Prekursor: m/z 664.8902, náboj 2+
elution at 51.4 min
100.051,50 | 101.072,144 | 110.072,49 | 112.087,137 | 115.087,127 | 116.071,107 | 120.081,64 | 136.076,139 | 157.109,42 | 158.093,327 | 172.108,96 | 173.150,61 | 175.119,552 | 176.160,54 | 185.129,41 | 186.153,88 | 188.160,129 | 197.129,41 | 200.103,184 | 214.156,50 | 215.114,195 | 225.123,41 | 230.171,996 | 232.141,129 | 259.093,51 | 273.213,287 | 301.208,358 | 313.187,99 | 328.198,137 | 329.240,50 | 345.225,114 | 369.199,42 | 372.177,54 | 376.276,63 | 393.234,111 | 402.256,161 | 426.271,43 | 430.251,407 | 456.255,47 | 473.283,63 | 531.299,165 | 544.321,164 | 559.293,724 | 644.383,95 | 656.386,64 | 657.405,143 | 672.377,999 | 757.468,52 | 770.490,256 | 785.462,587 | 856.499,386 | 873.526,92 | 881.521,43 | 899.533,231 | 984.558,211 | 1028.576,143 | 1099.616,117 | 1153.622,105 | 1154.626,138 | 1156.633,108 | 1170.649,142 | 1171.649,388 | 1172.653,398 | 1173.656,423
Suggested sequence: [TMT6plex]-AEELLAQLGR
Conf.: confident, 99%
Calculated mass: 1327.7663 Da; Precursor mass error: -0.3 ppm; Share of listed intensity explained: 73%; Backbone bonds with an ion: 9 of 9; Residues the ladder does not order: none
Ion assignments: 672.377 -> b4, 230.171 -> cleaved tag, 559.293 -> b3, 785.462 -> b5, 175.119 -> y1, 430.251 -> b2, 856.499 -> b6, 301.208 -> b1, 158.093 -> y1-NH3, 273.213 -> a1, 770.490 -> y7, 899.533 -> y8, 984.558 -> b7, 215.114 -> y2-NH3, 200.103 -> internal-AQ, 531.299 -> a3, 544.321 -> y5, 402.256 -> a2, 101.072 -> imm Q, 657.405 -> y6, 1028.576 -> y9, 112.087 -> imm R-NH3, 328.198 -> y3-NH3, 232.141 -> y2, 345.225 -> y3, 313.187 -> internal-LAQ, 172.108 -> internal-AQ-CO, 644.383 -> a4, 473.283 -> y4, 372.177 -> internal-EEL, 757.468 -> a5, 259.093 -> internal-EE, 456.255 -> y4-NH3, 881.521 -> y8-H2O, 426.271 -> internal-LLAQ, 157.109 -> y1-H2O, 185.129 -> internal-LA

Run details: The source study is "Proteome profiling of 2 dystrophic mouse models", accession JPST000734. The sample was sourced from Mus musculus. Sample conditions: strain: C57BL/6 background; material: tibialis anterior muscle; health: mixed: healthy and Duchenne muscular dystrophy models; time: 80 weeks of age; multiplexed genotypes: wild type, mdx, mdx52 (3 mice each); fraction: IEF fraction 45. The digesting enzyme was trypsin. Instrument used: Q Exactive. Fragmentation used: HCD.